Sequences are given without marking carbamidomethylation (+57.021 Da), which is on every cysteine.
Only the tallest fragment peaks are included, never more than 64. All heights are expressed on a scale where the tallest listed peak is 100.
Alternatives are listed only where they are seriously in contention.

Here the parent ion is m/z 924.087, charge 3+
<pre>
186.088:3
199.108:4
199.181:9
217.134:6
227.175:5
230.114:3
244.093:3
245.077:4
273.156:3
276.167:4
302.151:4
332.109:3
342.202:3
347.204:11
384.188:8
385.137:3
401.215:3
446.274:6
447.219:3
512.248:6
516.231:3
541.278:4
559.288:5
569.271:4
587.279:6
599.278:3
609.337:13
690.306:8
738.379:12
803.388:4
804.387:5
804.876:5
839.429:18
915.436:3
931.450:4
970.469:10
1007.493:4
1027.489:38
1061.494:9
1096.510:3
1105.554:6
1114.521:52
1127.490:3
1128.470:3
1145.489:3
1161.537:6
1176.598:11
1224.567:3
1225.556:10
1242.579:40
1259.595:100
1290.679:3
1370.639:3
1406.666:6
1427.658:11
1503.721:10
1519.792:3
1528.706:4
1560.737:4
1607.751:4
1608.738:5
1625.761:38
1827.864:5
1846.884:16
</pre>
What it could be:
- IIDESAADNSEPTGQQSGMTEYVATR [0.99]
Chemical formula: C113H180N32O47S | Explained intensity: 57% | Protein match: Mitogen-activated protein kinase FUS3 (FUS3, P16892) | Location: 161-186 | Observed mass: 2769.239 Da | Order not shown by the fragments: E4-E11, P12-T13, T25-R26
Peak assignments: 276.17 [y2], 347.20 [y3], 446.27 [y4], 609.34 [y5], 738.38 [y6], 839.43 [y7], 970.47 [y8], 1027.49 [y9], 1114.52 [y10], 1242.58 [y11], 1370.64 [y12], 1427.66 [y13], 1625.76 [y15], 227.18 [b2], 342.20 [b3], 1145.49 [b11], 1096.51 [y10-H2O], 1224.57 [y11-H2O], 1225.56 [y11-NH3], 1607.75 [y15-H2O], 1608.74 [y15-NH3], 804.88 [y15-NH3(2+)], 1127.49 [b11-H2O], 1128.47 [b11-NH3], 199.18 [a2], 186.09 [int. GQ], 199.11 [int. PT], 230.11 [int. SAA], 245.08 [int. DE], 332.11 [int. DES], 384.19 [int. PTGQ], 512.25 [int. PTGQQ], 599.28 [int. PTGQQS]

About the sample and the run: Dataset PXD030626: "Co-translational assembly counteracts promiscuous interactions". The sample derives from Saccharomyces cerevisiae. The sample: material: affinity pull-down eluate. Peptides were generated by digestion with trypsin. Spectrometer: Orbitrap Fusion Lumos. Fragment m/z values are singly charged equivalents where a charge could be assigned, and as recorded otherwise.